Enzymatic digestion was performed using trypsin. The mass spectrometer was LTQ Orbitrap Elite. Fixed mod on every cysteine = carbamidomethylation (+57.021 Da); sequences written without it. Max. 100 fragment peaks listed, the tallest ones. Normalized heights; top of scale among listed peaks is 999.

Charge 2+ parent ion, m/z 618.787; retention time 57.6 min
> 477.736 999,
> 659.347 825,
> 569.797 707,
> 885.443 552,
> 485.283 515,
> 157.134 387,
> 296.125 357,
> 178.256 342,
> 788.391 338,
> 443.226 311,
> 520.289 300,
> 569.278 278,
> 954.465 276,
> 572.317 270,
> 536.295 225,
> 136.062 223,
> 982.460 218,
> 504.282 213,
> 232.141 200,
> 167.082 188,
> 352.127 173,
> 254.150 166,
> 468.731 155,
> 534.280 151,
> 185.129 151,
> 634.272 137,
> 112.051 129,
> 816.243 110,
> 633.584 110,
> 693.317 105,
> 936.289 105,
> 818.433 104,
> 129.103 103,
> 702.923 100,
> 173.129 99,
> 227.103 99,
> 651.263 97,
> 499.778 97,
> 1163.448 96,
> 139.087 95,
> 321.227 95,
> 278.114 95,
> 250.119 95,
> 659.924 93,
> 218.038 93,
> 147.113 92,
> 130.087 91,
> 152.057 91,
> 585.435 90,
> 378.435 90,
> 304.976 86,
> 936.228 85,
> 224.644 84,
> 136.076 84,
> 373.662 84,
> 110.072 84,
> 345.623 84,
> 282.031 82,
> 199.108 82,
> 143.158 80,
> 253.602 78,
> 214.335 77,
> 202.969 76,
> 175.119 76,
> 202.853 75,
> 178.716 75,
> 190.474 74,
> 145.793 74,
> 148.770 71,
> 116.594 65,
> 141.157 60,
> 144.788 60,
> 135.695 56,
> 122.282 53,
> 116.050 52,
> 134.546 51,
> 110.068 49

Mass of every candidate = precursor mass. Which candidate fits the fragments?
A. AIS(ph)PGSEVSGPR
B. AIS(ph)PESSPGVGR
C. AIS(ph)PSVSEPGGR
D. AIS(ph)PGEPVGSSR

AIS(ph)PESSPGVGR, choice B. Matched b and y ions per candidate: 6 for A, 10 for B, 7 for C and 6 for D.

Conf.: 99%
Interpreted peaks: a2 = 157.13; y1 = 175.12; b2 = 185.13; internal PE-28 = 199.11; internal PE = 227.10; y2 = 232.14; b3-98 = 254.15; b3 = 352.13; y9^2 = 443.23; y10-98^2 = 477.74; y5 = 485.28; y11-98^2 = 534.28; p-98^2 = 569.80; y6 = 572.32; y7 = 659.35; y8 = 788.39; y9 = 885.44; y10-98 = 954.47